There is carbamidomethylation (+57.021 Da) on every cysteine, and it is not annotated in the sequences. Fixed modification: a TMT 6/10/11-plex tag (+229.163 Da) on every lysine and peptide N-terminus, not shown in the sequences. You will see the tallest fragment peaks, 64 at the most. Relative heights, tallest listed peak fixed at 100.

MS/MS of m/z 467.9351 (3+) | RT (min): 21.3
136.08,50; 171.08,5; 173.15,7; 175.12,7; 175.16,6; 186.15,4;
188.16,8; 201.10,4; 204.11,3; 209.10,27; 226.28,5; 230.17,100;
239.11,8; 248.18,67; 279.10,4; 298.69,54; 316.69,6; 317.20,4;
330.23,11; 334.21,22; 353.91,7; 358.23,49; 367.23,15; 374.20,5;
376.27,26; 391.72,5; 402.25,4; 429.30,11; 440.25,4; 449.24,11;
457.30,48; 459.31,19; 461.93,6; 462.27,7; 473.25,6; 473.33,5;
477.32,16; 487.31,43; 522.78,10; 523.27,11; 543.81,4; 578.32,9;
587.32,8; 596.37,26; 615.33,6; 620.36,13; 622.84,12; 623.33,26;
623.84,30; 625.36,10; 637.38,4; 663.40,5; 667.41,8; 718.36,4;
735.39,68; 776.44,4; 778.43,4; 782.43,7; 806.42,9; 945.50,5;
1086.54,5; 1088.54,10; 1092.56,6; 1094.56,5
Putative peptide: QVYDAHT[-18.0106]K
Probability: 0.75
Measured neutral mass: 1400.783 Da
Fragment assignments:
mz,ion
136.08,Imm-Y
209.10,internal AH
230.17,intact tag
279.10,internal YD
298.69,y_3++
330.23,a_1
334.21,y_4++
358.23,b_1
376.27,y_1
391.72,y_5++
429.30,a_2
457.30,b_2
459.31,y_2
461.93,p-H2O+++
462.27,p-H2O+++ isotope
473.25,y_6++
596.37,y_3
620.36,b_3
667.41,y_4
718.36,b_4-NH3
735.39,b_4
778.43,a_5
782.43,y_5
806.42,b_5
945.50,y_6

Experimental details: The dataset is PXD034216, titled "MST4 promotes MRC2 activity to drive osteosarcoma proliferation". The sample derives from Homo sapiens. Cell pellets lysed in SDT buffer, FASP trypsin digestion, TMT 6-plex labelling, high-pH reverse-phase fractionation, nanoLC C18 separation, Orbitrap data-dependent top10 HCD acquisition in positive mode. Sample conditions: strain: SaOS-2; material: osteosarcoma cells; tmt mix: MST4 overexpression and empty vector control, three replicates each. Proteins were proteolysed with trypsin. The spectra come from Orbitrap Fusion, and fragmentation was by HCD.